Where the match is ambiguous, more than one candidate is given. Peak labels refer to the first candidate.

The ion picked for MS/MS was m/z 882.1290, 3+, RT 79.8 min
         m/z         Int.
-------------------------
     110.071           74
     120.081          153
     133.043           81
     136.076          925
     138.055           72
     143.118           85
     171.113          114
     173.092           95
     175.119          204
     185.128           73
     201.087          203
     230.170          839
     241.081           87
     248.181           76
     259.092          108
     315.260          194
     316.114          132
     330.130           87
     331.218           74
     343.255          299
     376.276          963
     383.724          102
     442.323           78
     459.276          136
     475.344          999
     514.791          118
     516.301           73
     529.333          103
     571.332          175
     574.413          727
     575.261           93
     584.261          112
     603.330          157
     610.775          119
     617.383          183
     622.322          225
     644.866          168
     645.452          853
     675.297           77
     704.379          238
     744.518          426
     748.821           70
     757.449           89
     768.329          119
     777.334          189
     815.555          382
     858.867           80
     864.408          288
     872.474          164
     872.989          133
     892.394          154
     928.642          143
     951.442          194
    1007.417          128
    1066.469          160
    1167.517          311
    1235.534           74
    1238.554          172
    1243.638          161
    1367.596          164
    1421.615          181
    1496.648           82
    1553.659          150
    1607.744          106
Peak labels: 133.043 -> Imm-C(cam); 136.076 -> Imm-Y; 143.118 -> internal-AV-CO; 171.113 -> internal-AV; 173.092 -> internal-TA; 185.128 -> internal-LA; 201.087 -> internal-AE; 230.170 -> intact tag; 241.081 -> internal-EE-H2O; 259.092 -> internal-EE; 316.114 -> internal-EEG; 330.130 -> internal-AEE; 331.218 -> b1+; 376.276 -> y1+; 459.276 -> b2+; 475.344 -> y2+; 516.301 -> b3+; 574.413 -> y3+; 603.330 -> b4+; 645.452 -> y4+; 704.379 -> b5+; 744.518 -> y5+; 815.555 -> y6+; 864.408 -> b6+; 928.642 -> y7+; 951.442 -> b7+; 1066.469 -> b8+; 1167.517 -> b9+; 1238.554 -> b10+; 1367.596 -> b11+; 1496.648 -> b12+; 1553.659 -> b13+
Candidates, best first:
- [+229.1629]-TQGSTC[+57.0215]SN[+0.9840]TAEEGYLAVAVVK[+229.1629] (high)
PTMs: a TMT 6/10/11-plex tag on the N-terminus, carbamidomethylation on C6, deamidation on N8 and a TMT 6/10/11-plex tag on K21
Formula: C107[13C]8H188N26[15N]2O40S
Explained intensity: 69%
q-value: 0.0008
Measured neutral mass: 2643.365 Da

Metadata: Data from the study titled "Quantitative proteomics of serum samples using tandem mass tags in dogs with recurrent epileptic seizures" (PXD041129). Sample organism: Canis lupus. Proteins were subjected to digestion with trypsin. Measured on Q Exactive.